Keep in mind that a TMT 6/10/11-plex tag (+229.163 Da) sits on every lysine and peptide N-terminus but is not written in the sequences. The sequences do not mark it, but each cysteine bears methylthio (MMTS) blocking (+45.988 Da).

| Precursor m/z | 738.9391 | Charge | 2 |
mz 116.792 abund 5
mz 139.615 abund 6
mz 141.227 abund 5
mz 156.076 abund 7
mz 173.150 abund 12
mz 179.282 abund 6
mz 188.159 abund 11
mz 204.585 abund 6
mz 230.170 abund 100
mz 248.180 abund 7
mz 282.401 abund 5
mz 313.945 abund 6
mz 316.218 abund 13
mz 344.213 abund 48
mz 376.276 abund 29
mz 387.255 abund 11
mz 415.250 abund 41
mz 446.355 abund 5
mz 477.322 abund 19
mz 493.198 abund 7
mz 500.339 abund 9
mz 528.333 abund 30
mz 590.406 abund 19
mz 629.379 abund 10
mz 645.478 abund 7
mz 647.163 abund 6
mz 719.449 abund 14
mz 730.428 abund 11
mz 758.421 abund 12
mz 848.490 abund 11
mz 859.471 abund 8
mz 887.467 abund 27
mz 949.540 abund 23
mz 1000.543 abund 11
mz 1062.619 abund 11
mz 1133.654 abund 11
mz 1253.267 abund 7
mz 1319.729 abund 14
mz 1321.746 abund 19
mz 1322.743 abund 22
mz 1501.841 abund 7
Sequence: NALTEELTK
Estimated probability: 99%
Could also be: none
Elemental formula: C59[13C]8H115N13[15N]2O21
Calculated mass: 1475.8601 Da
Mass error: +2.4 ppm
Share of listed intensity explained: 74%
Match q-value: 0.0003
Species: Oryctolagus cuniculus
Order taken from the database: none
Annotated peaks:
m/z 230.17: intact tag
m/z 344.21: b1
m/z 415.25: b2
m/z 528.33: b3
m/z 376.28: y1
m/z 887.47: b6
m/z 949.54: y6
m/z 477.32: y2
m/z 590.41: y3
m/z 719.45: y4
m/z 316.22: a1
m/z 758.42: b5
m/z 387.26: a2
m/z 1133.65: y8
m/z 848.49: y5
m/z 1062.62: y7
m/z 1000.54: b7
m/z 730.43: p-NH3(2+)
m/z 629.38: b4
m/z 500.34: a3
m/z 859.47: a6

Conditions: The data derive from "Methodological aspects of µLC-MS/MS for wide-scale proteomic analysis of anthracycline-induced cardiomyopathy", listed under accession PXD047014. Source organism: Oryctolagus cuniculus. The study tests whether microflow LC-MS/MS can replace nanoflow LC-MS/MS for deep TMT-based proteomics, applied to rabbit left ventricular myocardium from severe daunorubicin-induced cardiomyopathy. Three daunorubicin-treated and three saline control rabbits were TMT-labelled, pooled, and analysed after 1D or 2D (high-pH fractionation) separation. Conditions of this sample: strain: New Zealand White; material: left ventricular myocardium; tmt channels: daunorubicin-treated and saline control, 3 animals each. The digestion used trypsin. Precursors were fragmented using HCD; instrument: Q Exactive.